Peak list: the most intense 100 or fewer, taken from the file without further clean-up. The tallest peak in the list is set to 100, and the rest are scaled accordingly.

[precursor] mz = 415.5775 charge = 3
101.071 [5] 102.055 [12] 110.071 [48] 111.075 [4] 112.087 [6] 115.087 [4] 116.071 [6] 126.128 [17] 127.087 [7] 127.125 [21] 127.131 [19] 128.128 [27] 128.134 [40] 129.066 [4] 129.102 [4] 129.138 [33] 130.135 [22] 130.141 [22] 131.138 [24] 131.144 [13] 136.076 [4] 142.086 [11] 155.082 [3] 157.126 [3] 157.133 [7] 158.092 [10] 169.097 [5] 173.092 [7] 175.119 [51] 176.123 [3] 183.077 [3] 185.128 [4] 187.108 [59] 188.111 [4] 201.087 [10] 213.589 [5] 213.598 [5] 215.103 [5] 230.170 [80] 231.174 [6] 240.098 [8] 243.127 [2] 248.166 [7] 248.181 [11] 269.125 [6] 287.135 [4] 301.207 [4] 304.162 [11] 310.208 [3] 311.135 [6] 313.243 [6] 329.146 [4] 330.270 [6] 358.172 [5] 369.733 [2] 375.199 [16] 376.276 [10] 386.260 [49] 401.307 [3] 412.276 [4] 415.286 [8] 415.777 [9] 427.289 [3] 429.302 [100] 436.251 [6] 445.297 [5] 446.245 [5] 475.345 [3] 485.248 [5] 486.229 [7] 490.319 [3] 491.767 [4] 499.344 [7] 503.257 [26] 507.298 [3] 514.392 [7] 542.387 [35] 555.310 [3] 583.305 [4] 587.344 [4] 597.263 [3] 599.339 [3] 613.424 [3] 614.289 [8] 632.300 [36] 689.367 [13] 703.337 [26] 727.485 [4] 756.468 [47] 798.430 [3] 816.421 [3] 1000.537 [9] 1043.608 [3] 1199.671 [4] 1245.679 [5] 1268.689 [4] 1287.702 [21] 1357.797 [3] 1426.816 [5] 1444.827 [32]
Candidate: AK[TMT6plex]LAEQAER
Match confidence: 0.99
Elemental formula: C50[13C]4H94N15[15N]O17
Calculated monoisotopic mass: 1243.7087 Da
Precursor mass error: +1.5 ppm
Intensity explained: 57%
Cleavages seen: 8 of 8
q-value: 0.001
Residues whose order the peaks leave open: none
Peak labels: 101.071 = Imm-Q; 102.055 = Imm-E; 112.087 = Imm-R-17; 126.128 = tag reporter; 127.125 = tag reporter; 127.131 = tag reporter; 128.128 = tag reporter; 128.134 = tag reporter; 129.138 = tag reporter; 130.135 = tag reporter; 130.141 = tag reporter; 131.138 = tag reporter; 131.144 = tag reporter; 158.092 = y1-17; 175.119 = y1; 176.123 = y1+i; 230.170 = intact tag; 231.174 = intact tag+i; 243.127 = y4-18^2; 287.135 = y2-17; 304.162 = y2; 311.135 = int AEQ-18; 329.146 = int AEQ; 358.172 = y3-17; 375.199 = y3; 401.307 = a2; 412.276 = b2-17; 429.302 = b2; 485.248 = y4-18; 486.229 = y4-17; 503.257 = y4; 514.392 = a3; 542.387 = b3; 587.344 = y8^2; 613.424 = b4; 614.289 = y5-18; 632.300 = y5; 703.337 = y6; 816.421 = y7

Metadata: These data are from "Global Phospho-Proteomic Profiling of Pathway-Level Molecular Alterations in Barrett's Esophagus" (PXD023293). The biological material was derived from Homo sapiens. The sample: material: esophageal biopsy; multiplexed: Barrett's esophagus, paired adjacent normal and non-Barrett's control biopsies. Proteolysis was carried out with trypsin. The mass spectrometer was Q Exactive HF-X. Multiply charged fragments may be listed at their singly charged m/z, since the data were charge-deconvoluted.